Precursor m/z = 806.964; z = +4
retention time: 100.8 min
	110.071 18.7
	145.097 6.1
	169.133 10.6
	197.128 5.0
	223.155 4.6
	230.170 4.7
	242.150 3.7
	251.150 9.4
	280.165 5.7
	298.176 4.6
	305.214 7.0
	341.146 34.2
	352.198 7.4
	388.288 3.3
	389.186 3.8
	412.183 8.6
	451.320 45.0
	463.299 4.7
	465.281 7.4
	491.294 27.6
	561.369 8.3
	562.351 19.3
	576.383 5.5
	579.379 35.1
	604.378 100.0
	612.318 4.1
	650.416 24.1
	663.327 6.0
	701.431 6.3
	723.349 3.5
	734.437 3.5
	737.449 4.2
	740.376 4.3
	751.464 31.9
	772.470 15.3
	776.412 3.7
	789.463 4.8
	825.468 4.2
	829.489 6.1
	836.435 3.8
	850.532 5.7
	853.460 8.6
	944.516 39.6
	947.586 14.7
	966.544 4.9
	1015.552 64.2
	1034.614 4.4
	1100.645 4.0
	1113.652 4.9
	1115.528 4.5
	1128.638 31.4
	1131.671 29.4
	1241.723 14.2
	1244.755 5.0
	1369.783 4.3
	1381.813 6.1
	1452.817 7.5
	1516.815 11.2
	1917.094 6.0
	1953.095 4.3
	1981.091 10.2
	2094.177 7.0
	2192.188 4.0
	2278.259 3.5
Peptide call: [+304.2071]-WLPAGDALLQM[+15.9949]ITIHLPSPVTAQK[+304.2071]
Probability correct: 99%
Modifications: a TMTpro tag on the N-terminus, oxidation on M11 and a TMTpro tag on K24 | Monoisotopic mass: 3223.8288 Da | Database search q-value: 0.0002 | Organism: Rattus norvegicus | Observed mass: 3223.827 Da | Residues whose order the peaks leave open: I12-I14
Peak annotations: 110.07 imm H | 169.13 internal-PV-28 | 197.13 internal-PV | 223.16 internal-IH-28 | 242.15 internal-LQ | 251.15 internal-IH | 280.17 internal-LPS-18 | 298.18 internal-LPS | 305.21 cleaved tag | 341.15 internal-PAGD | 352.20 internal-TIH | 389.19 internal-LQM[+15.9949] | 412.18 internal-PAGDA | 451.32 y1 | 463.30 a1 | 465.28 internal-ITIH | 491.29 b1 | 561.37 y2-18 | 562.35 y2-17 | 576.38 a2 | 579.38 y2 | 604.38 b2 | 650.42 y3 | 701.43 b3 | 734.44 y4-17 | 751.46 y4 | 772.47 b4 | 789.46 y12-18(2+) | 829.49 b5 | 850.53 y5 | 944.52 b6 | 947.59 y6 | 1015.55 b7 | 1034.61 y7 | 1100.65 a8 | 1113.65 y8-18 | 1128.64 b8 | 1131.67 y8 | 1241.72 b9 | 1244.76 y9 | 1369.78 b10 | 1381.81 y10 | 1452.82 b11-64 | 1516.82 b11 | 1917.09 b15-64 | 1953.10 a15 | 1981.09 b15 | 2094.18 b16 | 2278.26 b18

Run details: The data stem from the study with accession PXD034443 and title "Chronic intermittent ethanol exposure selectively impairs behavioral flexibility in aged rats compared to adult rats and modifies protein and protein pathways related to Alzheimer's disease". Sample: Rattus norvegicus. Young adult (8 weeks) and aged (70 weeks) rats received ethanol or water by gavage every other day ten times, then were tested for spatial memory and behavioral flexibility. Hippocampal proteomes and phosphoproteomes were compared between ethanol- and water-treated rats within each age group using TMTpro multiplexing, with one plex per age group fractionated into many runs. The sample: material: hippocampus; time: young adult (8 weeks old at start); tmt mix: ethanol gavage and water gavage rats; fraction: 24. Protease: trypsin. Measured on Q Exactive HF.